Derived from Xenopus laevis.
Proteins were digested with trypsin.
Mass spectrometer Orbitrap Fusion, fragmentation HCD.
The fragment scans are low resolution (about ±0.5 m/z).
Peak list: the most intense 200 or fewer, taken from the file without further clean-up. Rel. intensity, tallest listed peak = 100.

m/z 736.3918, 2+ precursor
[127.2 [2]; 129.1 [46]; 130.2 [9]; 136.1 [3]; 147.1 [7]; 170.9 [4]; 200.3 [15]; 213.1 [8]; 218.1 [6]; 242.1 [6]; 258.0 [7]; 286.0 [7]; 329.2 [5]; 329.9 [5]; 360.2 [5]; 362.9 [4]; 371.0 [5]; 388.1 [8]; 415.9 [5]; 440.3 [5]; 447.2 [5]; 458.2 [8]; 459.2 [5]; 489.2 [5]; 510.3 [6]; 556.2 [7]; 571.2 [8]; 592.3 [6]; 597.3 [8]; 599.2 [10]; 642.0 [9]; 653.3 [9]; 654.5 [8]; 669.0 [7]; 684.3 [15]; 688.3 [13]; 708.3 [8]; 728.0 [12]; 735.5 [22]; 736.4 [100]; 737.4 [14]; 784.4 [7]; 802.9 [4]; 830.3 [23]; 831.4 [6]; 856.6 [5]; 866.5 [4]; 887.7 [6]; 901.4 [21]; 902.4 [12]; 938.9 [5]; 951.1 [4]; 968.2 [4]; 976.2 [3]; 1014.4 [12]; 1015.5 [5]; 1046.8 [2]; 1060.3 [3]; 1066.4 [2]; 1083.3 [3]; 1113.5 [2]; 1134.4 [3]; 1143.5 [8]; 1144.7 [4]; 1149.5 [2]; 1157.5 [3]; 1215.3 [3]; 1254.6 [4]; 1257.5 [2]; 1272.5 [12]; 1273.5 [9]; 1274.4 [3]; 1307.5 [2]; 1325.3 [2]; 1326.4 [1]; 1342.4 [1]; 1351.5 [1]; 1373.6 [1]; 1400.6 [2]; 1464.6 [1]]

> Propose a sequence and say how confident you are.
AKEELAAAAQEAAAK, 99%

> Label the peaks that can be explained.
129.1 y1-H2O, 147.1 y1, 218.1 y2, 329.2 b3, 360.2 y4, 415.9 y9++, 440.3 b4-H2O, 458.2 b4, 489.2 y5, 571.2 b5, 592.3 b12++, 599.2 y6-H2O, 688.3 y7, 784.4 b8, 830.3 y9, 831.4 y9 isotope, 901.4 y10, 902.4 y10 isotope, 1014.4 y11, 1015.5 y11 isotope, 1143.5 y12, 1144.7 y12 isotope, 1254.6 b13, 1272.5 y13, 1273.5 y13 isotope, 1307.5 b14-H2O, 1400.6 y14

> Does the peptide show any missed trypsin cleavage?
The enzyme failed to cut after K2, giving a count of 1.

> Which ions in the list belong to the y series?
y1, y2, y4, y5, y7, y9, y10, y11, y12, y13 and y14.

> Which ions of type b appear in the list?
b3, b4, b5, b8, b12 and b13.

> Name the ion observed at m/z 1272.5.
That's y13 at m/z 1272.5, in other words the last 13 residues (EELAAAAQEAAAK), charge 1+.